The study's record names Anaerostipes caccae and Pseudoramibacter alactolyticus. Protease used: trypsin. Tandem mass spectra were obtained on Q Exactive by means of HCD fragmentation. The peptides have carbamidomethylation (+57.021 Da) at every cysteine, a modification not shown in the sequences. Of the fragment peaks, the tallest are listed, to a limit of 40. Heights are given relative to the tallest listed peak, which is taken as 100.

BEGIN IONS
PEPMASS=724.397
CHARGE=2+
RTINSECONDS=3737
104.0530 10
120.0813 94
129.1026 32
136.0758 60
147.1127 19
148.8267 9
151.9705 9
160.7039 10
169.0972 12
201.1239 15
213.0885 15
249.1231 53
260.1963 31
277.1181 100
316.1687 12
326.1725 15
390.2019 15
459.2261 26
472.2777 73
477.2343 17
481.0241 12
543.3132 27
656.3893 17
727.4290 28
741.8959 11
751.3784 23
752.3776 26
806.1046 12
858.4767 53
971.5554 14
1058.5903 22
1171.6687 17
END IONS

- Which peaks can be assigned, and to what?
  {"147.1127": "y1 +K", "260.1963": "y2 +I", "472.2777": "y4 +PD", "543.3132": "y5 +A", "727.4290": "y7 +AL", "858.4767": "y8 +M", "971.5554": "y9 +I", "1058.5903": "y10 +S", "1171.6687": "y11 +L", "277.1181": "b2 +FE", "390.2019": "b3 +L", "477.2343": "b4 +S", "129.1026": "y1-H2O", "459.2261": "b4-H2O", "249.1231": "a2", "169.0972": "internal AP", "201.1239": "internal LS", "213.0885": "internal PD", "316.1687": "internal IMA", "326.1725": "internal PDI", "104.0530": "imm M", "120.0813": "imm F"}

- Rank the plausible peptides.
  FELSIMALAPDIK
Probability correct: 99%

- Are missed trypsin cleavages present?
  Count: 0.

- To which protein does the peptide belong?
  Argininosuccinate synthase (argG, B0MCF7, Anaerostipes caccae), residues 127 to 139.

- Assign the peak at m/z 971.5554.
  Peak m/z 971.5554 -> y9: the last 9 residues (IMALAPDIK), charge 1+.